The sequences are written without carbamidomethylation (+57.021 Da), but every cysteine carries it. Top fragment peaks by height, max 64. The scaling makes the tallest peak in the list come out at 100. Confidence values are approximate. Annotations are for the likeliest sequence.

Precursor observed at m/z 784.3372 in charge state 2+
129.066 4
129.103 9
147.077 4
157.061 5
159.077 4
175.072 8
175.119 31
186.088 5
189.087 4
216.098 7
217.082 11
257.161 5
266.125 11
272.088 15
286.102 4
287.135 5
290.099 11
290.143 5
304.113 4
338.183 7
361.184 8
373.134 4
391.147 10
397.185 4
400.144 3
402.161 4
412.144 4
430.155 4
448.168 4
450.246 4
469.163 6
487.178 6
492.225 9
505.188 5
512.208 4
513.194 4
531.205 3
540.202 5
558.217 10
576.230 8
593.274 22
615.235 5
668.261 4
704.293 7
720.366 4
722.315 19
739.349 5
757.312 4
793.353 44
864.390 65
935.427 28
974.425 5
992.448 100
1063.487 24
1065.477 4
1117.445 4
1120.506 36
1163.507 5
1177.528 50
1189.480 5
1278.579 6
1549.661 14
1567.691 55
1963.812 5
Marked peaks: 175.119 is y1; 361.184 is y3; 492.225 is y4; 593.274 is y5; 722.315 is y6; 793.353 is y7; 864.390 is y8; 935.427 is y9; 992.448 is y10; 1063.487 is y11; 1120.506 is y12; 1177.528 is y13; 1278.579 is y14; 175.072 is b2; 290.099 is b3; 391.147 is b4; 448.168 is b5; 505.188 is b6; 576.230 is b7; 704.293 is b9; 157.061 is b2-H2O; 272.088 is b3-H2O; 373.134 is b4-H2O; 430.155 is b5-H2O; 487.178 is b6-H2O; 558.217 is b7-H2O; 615.235 is b8-H2O; 757.312 is b10-H2O; 1189.480 is b14-H2O; 147.077 is a2; 129.066 is int GA; 159.077 is int TG; 186.088 is int GGA; 189.087 is int DT-CO; 216.098 is int TGG; 217.082 is int DT; 286.102 is int SDT-H2O; 287.135 is int TGGA; 304.113 is int SDT
Assignment: SSDTGGAGAAAETMADR [0.99]
Mods: none; Elemental formula: C59H98N20O28S; Precursor error: +1.2 ppm; Cleavages seen: 14 of 16; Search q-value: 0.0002

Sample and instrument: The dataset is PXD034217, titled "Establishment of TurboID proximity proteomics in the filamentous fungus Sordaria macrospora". Source species: Sordaria macrospora. Conditions of this sample: material: mycelium; medium: Sordaria Westergaard's medium with 50 nM biotin and 40 mg/L arginine; time: 4 days growth; treatment: biotin boost 10 µM, 30 min; extract: biotin affinity purification (Strep-Tactin). Proteins were proteolysed with trypsin. Instrument | Q Exactive HF. Charge deconvolution was applied to those fragments whose charge was readable.